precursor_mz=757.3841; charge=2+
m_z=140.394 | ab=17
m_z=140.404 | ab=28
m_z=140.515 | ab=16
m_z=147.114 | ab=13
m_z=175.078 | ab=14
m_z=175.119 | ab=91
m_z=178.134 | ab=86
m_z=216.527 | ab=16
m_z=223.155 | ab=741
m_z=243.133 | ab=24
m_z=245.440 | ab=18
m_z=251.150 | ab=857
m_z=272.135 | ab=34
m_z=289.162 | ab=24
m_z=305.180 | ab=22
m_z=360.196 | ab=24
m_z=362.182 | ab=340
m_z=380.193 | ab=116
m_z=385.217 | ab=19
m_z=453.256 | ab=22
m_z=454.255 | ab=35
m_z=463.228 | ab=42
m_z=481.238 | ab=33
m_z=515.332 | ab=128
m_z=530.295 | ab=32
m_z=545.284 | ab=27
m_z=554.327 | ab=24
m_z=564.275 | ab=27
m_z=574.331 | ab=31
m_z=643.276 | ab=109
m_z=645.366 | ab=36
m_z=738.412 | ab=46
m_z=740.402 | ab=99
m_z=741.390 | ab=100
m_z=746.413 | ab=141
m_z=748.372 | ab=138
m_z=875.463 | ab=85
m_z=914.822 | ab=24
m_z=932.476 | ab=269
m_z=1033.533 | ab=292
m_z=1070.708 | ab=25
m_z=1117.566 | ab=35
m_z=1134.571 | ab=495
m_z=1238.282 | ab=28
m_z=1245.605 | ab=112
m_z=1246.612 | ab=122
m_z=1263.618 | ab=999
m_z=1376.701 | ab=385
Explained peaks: y12 (1263.618) | b2 (251.150) | a2 (223.155) | y11 (1134.571) | y13 (1376.701) | b3-H2O (362.182) | y10 (1033.533) | y9 (932.476) | y7 (746.413) | prec-H2O^2+ (748.372) | y12-H2O 13C (1246.612) | b3 (380.193) | y12-H2O (1245.605) | y1 (175.119) | y8 (875.463) | b4-H2O (463.228) | y6 (645.366) | y2-NH3 (272.135) | b4 (481.238) | y5 (574.331) | b5-H2O (564.275) | y2 (289.162) | int(LE) (243.133) | y3 (360.196)
Proposed peptide: HLETTGETATLANR
Conf.: confident
Modifications: none
Precursor error: +0.3 ppm
Share of listed intensity explained: 85%
Cleavages seen: 12 of 13
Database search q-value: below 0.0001
Protein: Alanine--tRNA ligase (alaS, P61698)
Location: 749-762
Protein's organism: Bdellovibrio bacteriovorus
Residues the ladder does not order: T10-L11

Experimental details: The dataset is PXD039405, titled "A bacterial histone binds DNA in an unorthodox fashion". The study tests whether the histone-fold protein Bd0055 is an abundant chromatin component in the predatory bacterium Bdellovibrio bacteriovorus. Label-free proteomics was done on whole cell extracts of attack-phase cells and on sucrose-gradient fractions (soluble top fraction versus nucleoid fraction) to measure protein abundance and nucleoid enrichment. This deposit holds whole cell extract runs and top-fraction runs, each in duplicate. The sample: organism: Bdellovibrio bacteriovorus; material: cells; extract: whole cell extract; method: Q Exactive, HCD, 120 min gradient. The enzyme used for digestion was trypsin. Fragmentation type: HCD.